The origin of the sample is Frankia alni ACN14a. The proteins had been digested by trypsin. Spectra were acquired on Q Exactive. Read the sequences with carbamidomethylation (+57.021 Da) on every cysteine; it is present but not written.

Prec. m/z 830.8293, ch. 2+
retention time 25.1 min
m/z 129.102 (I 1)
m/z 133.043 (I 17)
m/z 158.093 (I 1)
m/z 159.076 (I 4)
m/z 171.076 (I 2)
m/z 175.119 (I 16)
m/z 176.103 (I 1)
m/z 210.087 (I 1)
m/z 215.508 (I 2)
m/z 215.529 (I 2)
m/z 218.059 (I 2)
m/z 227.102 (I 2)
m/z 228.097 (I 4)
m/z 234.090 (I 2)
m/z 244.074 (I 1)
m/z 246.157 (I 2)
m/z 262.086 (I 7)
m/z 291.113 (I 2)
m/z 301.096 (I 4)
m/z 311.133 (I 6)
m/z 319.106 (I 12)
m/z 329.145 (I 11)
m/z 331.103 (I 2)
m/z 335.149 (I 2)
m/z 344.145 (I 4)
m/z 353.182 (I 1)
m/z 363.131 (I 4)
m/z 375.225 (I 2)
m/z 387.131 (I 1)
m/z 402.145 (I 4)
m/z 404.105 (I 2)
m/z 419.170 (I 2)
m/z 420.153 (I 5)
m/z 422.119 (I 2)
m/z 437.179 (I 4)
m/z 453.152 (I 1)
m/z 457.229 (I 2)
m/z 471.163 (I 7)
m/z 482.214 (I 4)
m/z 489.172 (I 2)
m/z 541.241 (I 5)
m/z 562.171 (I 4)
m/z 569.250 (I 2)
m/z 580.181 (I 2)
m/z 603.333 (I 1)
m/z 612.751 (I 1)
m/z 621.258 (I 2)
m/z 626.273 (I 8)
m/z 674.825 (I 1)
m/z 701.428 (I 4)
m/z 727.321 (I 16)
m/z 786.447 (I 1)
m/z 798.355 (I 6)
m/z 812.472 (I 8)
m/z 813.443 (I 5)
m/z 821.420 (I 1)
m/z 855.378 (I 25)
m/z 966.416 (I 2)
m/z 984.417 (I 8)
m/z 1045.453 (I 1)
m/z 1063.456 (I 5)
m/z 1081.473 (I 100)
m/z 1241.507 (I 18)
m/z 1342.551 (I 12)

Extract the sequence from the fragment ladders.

Precursor m/z = 830.8293, charge = 2+, neutral mass = 1659.644 Da.

Take water plus a proton (19.018) as the start and read the y series from the C-terminus:
y1 175.119: +156.101 = R
y2 335.149: +160.030 = C(+57.02)
y3 482.214: +147.065 = F
y4 569.250: +87.036 = S
y5 626.273: +57.023 = G
y6 727.321: +101.048 = T
y7 798.355: +71.034 = A
y8 855.378: +57.023 = G
y9 984.417: +129.039 = E
y10 1081.473: +97.056 = P
y11 1241.507: +160.034 = C(+57.02)
y12 1342.551: +101.044 = T
Final y -> MH+: 318.10 = an unread stretch

Beginning at a proton (1.007), read the b ions from the N-terminus:
b2 159.076: +158.069 = a gap that may be A + S, or G + T (this step gives no order)
b3 319.106: +160.030 = C(+57.02)
b4 420.153: +101.047 = T
b5 580.181: +160.028 = C(+57.02)

Combined: (158.069 Da)CTCPEGATGSFCR. These steps give only the mass of each gap.

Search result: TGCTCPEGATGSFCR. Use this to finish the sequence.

Gap 158.069 -> TG (158.069)
Its calculated mass is 1659.644 Da, and the precursor gives 1659.644.

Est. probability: 99%
Matched peaks: immonium C(cam) (133.043); y1-NH3 (158.093); b2 (159.076); y1 (175.119); int GC (218.059); int PE (227.102); int CT-CO (234.090); int CT-H2O (244.074); int CT (262.086); a3 (291.113); b3-H2O (301.096); b3 (319.106); y2 (335.149); int CPE (387.131); b4-H2O (402.145); int CTC-H2O (404.105); b4 (420.153); int CTC (422.119); y3 (482.214); y10(2+) (541.241); b5-H2O (562.171); y4 (569.250); b5 (580.181); y11-NH3(2+) (612.751); y11(2+) (621.258); y5 (626.273); y6 (727.321); y7 (798.355); y8 (855.378); y9-H2O (966.416); y9 (984.417); y10-H2O (1063.456); y10 (1081.473); y11 (1241.507); y12 (1342.551)